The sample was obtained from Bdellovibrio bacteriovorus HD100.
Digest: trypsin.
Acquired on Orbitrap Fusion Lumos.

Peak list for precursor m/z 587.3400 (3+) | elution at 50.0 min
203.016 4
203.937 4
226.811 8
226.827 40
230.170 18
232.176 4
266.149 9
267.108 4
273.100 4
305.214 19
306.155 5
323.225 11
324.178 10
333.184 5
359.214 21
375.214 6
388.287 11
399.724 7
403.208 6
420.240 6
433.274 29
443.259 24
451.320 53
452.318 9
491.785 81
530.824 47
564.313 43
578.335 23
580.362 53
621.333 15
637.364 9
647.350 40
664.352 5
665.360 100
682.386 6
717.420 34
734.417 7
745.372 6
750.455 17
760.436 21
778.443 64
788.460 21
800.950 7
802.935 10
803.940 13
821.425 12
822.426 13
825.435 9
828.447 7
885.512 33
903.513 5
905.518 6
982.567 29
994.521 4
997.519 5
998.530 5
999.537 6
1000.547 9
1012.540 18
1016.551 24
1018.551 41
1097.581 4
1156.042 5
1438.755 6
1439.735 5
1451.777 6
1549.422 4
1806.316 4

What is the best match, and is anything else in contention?
[TMTpro]-GAMTLPPAHEK[TMTpro]
Confidence in the match: 99%

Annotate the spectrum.
451.320 -> y1, 580.362 -> y2, 717.420 -> y3, 359.214 -> y3 2+, 788.460 -> y4, 885.512 -> y5, 443.259 -> y5 2+, 982.567 -> y6, 491.785 -> y6 2+, 433.274 -> b2, 564.313 -> b3, 665.360 -> b4, 778.443 -> b5, 647.350 -> b4-H2O, 760.436 -> b5-H2O, 637.364 -> a4, 750.455 -> a5, 266.149 -> int. PPA, 267.108 -> int. HE, 306.155 -> int. PAH, 403.208 -> int. PPAH, 305.214 -> whole tag

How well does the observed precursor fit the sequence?
Calculated m/z: 587.3389; error: +1.9 ppm.